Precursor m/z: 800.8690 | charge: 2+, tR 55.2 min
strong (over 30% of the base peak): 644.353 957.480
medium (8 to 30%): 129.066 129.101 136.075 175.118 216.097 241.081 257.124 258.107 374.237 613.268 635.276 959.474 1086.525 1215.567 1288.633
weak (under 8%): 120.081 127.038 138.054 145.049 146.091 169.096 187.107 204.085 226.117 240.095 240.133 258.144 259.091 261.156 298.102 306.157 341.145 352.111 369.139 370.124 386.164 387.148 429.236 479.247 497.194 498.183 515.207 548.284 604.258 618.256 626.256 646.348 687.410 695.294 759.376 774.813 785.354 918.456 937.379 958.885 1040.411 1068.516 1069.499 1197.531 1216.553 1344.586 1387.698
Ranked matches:
* GAQEEEPTDPQLMR (prob. 99%)
Modified residues: none | Monoisotopic mass: 1599.7199 Da | Mass error: +2.2 ppm | Matched intensity: 61% | Cleavages seen: 9 of 13 | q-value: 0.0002 | Protein's organism: Mus musculus | Precursor neutral mass: 1599.723 Da
Annotated peaks:
m/z 129.07: b2
m/z 175.12: y1
m/z 226.12: int. PQ
m/z 240.10: b3-17
m/z 241.08: int. EE-18
m/z 257.12: b3
m/z 258.11: int. QE
m/z 259.09: int. EE
m/z 306.16: y2
m/z 341.15: int. DPQ
m/z 369.14: b4-17
m/z 386.16: b4
m/z 387.15: int. QEE
m/z 479.25: y8^2+
m/z 497.19: b5-18
m/z 498.18: b5-17
m/z 515.21: b5
m/z 644.35: y5
m/z 759.38: y6
m/z 957.48: y8
m/z 1068.52: y9-18
m/z 1069.50: y9-17
m/z 1086.53: y9
m/z 1215.57: y10
m/z 1344.59: y11

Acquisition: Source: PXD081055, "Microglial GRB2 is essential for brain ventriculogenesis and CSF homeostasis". The origin of the sample is Mus musculus. Digestion of the proteins employed trypsin. Instrument and fragmentation method: Q Exactive Plus, HCD.